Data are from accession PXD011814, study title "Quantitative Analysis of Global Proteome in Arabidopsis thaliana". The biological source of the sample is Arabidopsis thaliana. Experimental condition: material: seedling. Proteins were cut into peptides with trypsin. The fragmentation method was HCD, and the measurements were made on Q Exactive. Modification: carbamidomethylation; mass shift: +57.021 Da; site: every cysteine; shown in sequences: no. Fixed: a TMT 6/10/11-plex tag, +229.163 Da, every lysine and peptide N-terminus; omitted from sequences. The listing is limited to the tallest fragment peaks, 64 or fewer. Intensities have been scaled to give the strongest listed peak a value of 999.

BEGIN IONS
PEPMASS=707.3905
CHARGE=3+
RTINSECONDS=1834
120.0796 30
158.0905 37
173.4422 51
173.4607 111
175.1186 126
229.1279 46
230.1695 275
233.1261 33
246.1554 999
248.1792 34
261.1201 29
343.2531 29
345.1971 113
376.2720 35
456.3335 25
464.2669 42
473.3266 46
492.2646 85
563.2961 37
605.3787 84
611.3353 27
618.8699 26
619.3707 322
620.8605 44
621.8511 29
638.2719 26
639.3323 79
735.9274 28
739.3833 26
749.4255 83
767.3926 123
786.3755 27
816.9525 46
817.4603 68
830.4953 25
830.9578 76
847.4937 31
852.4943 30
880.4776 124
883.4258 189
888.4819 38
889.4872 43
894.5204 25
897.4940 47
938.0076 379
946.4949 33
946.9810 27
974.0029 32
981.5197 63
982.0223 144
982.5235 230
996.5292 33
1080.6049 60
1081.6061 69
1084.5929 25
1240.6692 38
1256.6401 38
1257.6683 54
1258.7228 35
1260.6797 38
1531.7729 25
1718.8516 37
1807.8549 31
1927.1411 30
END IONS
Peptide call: DFFQLKPYYVDAR (prob. 99%)
Modified residues: only the fixed ones; Intensity explained: 61%; Bond coverage: 11 of 12; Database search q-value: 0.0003; Residues whose order the peaks leave open: V10-D11
Interpreted peaks: 246.1554 y2, 938.0076 b11(2+), 619.3707 b6(2+), 230.1695 cleaved tag, 883.4258 y7, 175.1186 y1, 880.4776 b5, 767.3926 b4, 345.1971 b1, 492.2646 b2, 749.4255 b8(2+), 639.3323 b3, 830.9578 b9(2+), 229.1279 y2-17, 464.2669 a2, 888.4819 y12(2+), 158.0905 y1-17, 120.0796 immonium F, 786.3755 y6, 611.3353 a3